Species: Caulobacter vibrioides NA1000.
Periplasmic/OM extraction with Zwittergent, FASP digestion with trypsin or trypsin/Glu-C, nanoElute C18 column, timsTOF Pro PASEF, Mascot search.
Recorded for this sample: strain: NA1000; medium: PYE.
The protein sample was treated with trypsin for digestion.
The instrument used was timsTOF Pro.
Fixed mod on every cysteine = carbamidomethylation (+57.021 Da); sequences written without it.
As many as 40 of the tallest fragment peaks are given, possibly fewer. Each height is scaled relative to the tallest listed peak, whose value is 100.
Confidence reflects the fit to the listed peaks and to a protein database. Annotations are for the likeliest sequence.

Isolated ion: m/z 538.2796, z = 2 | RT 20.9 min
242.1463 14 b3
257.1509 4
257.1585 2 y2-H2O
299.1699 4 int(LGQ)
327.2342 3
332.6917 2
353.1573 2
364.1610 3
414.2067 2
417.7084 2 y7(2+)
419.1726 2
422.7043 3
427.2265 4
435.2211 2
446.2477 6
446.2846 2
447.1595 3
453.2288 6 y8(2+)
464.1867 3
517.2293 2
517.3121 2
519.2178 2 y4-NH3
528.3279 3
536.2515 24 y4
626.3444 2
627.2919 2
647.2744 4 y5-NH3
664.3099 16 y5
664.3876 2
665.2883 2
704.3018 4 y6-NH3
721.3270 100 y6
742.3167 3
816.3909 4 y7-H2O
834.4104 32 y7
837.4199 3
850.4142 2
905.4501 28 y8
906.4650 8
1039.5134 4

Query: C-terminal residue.
K, that is, lysine.

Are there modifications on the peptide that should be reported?
No modification to report.

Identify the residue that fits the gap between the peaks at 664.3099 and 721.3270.
Taking the difference yields 57.0171, in agreement with glycine (G), residue mass 57.0215.

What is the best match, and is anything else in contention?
{"GIALGQTCQK": 0.99}

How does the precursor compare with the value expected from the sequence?
Referenced to the computed m/z of 538.2819, the error is -4.2 ppm.

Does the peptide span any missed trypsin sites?
None.

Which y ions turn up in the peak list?
y4, y5, y6, y7 and y8.